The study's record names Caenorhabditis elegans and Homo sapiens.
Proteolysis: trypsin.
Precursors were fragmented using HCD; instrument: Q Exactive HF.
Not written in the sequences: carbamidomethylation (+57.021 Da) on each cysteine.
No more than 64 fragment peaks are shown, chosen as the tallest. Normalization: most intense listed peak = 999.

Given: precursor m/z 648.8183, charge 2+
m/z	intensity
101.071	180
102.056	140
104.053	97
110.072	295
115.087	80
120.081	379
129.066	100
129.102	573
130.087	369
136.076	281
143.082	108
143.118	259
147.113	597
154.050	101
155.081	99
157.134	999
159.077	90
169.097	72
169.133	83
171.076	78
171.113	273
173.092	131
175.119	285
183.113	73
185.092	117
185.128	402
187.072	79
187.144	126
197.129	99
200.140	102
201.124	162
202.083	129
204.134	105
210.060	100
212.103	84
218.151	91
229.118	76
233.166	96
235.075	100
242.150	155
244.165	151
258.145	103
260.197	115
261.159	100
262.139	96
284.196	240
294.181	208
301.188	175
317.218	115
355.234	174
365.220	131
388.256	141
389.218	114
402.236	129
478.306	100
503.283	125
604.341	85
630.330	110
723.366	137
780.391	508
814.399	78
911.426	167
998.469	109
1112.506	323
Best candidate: ALGGSMGGYTTGPK - 99%
Chemical formula: C55H89N15O19S; Error: +3.1 ppm; Protein match: Aminotransferase class I/classII large domain-containing protein (CELE_T25B9.1, Q22768); Neutral mass: 1295.622 Da; Order taken from the database: A1-L2, G8-Y9
Explained peaks: a2 (157.134), y1 (147.113), y1-H2O (129.102), y8 (780.391), b2 (185.128), y1-NH3 (130.087), y12 (1112.506), Y immonium (136.076), internal LG (171.113), internal LG-CO (143.118), y3 (301.188), y9 (911.426), b3 (242.150), y2 (244.165), y7 (723.366), internal GGS (202.083), y4 (402.236), y5 (503.283), y10 (998.469), internal GP (155.081), M immonium (104.053), internal TG (159.077)